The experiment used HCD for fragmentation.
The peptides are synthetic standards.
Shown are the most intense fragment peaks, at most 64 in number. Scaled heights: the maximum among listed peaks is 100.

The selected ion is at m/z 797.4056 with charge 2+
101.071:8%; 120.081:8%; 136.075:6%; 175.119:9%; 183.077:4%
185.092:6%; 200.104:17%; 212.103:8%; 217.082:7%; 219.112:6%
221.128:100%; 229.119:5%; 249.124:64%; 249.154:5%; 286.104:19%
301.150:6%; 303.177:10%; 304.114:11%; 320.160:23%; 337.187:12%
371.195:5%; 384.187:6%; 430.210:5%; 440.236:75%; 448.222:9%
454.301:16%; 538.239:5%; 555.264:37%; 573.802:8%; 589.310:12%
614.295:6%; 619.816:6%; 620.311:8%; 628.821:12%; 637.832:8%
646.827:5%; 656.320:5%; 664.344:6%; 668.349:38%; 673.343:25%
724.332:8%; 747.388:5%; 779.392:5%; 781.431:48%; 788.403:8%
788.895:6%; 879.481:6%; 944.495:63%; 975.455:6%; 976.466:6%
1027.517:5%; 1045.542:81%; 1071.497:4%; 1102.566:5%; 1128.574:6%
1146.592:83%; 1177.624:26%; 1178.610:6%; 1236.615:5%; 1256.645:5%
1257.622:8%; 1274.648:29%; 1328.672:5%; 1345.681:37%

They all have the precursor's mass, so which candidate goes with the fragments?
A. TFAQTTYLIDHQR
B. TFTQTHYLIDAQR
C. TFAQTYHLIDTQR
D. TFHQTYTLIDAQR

A fits best. Matched b and y ions stand at 17 for A, 5 for B, 12 for C and 5 for D.

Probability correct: 99%
Ions assigned: immonium Q at 101.071 | immonium F at 120.081 | immonium Y at 136.075 | y1 at 175.119 | int(AQ) at 200.104 | int(FA) at 219.112 | a2 at 221.128 | int(ID) at 229.119 | b2 at 249.124 | int(AQT) at 301.150 | y2 at 303.177 | b3 at 320.160 | b4-H2O at 430.210 | y3 at 440.236 | b4 at 448.222 | y4-NH3 at 538.239 | y4 at 555.264 | y9²⁺ at 573.802 | y10-H2O²⁺ at 628.821 | y10²⁺ at 637.832 | y11-H2O²⁺ at 664.344 | y5 at 668.349 | y11²⁺ at 673.343 | y6 at 781.431 | parent-H2O²⁺ at 788.403 | parent-NH3²⁺ at 788.895 | y7 at 944.495 | y8 at 1045.542 | y9-H2O at 1128.574 | y9 at 1146.592 | y10-H2O at 1256.645 | y10-NH3 at 1257.622 | y10 at 1274.648 | y11-NH3 at 1328.672 | y11 at 1345.681